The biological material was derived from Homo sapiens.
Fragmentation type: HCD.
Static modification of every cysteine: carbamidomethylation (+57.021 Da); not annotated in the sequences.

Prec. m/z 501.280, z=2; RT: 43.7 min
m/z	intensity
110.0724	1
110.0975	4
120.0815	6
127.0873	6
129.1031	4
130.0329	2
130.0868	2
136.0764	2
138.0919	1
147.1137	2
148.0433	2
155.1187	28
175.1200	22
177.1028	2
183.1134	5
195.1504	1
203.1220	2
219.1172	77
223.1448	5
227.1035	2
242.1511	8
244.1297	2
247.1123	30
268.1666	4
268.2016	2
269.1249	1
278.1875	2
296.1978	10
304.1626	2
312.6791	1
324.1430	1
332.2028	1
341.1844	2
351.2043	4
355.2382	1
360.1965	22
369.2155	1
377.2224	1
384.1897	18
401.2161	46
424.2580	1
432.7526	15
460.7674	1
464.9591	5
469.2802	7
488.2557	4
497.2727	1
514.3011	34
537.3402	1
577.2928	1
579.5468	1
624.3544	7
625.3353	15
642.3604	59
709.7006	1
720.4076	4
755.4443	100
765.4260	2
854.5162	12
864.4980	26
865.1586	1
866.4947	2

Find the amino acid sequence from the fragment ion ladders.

For precursor m/z 501.280 and charge 2+: neutral mass 1000.545 Da.

Reading the y ions from the C-terminus, with water plus a proton (19.018) as the start:
y1 175.1200: +156.1022 = R
y2 304.1626: +129.0426 = E
y3 401.2161: +97.0535 = P
y4 514.3011: +113.0850 = L/I
y5 642.3604: +128.0593 = Q
y6 755.4443: +113.0839 = L/I
y7 854.5162: +99.0719 = V
Subtracting the last y ion from MH+: 147.04 = M(+15.99)

b ions: N-terminus first, starting mass one proton (1.007):
b2 247.1123: +246.1050 = a gap that fits M(+15.99) + V (order open)
b3 360.1965: +113.0842 = L/I
b4 488.2557: +128.0592 = Q

The matching peptide is M(ox)VLQLPER; 1000.538 Da is its calculated mass. The masses do not tell L from I, so that choice is not read from the ladders.

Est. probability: 99%
Peak labels: y1 (175.1200), b2-CH4SO (183.1134), a2 (219.1172), internal PE (227.1035), internal LQ (242.1511), b2 (247.1123), b3-CH4SO (296.1978), y2 (304.1626), y5-H2O++ (312.6791), a3 (332.2028), internal LQL (355.2382), b3 (360.1965), y3-NH3 (384.1897), y3 (401.2161), b4-CH4SO (424.2580), prec-CH4SO++ (469.2802), b4 (488.2557), y4-NH3 (497.2727), y4 (514.3011), b5-CH4SO (537.3402), y5-H2O (624.3544), y5-NH3 (625.3353), y5 (642.3604), y6 (755.4443), y7 (854.5162)